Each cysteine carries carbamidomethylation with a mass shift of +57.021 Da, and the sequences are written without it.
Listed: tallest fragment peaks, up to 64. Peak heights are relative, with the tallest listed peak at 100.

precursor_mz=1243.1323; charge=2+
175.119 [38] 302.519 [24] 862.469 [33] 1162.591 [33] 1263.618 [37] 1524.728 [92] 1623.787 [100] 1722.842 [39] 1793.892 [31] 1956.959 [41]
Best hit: KTEGIYAVVNFTATSAATQELDR
Confidence in the match: probable, 90%
Monoisotopic mass: 2484.2496 Da
Intensity explained: 95%
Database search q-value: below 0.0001
Observed mass: 2484.250 Da
Order not fixed by the main ion series: K1-I5, N10-F11, A13-D22
Peak identities: y15 = 1623.79, y14 = 1524.73, y18 = 1956.96, y16 = 1722.84, y1 = 175.12, y12 = 1263.62, b8 = 862.47, y11 = 1162.59, y17 = 1793.89

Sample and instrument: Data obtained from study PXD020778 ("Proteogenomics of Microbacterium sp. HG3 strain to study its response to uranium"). The sample material stems from Microbacterium sp. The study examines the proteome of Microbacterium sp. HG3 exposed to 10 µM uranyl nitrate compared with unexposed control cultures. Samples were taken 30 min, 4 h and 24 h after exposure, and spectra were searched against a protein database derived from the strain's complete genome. Recorded for this sample: strain: HG3. Protein digestion was performed with trypsin. Instrument for these spectra: Q Exactive HF.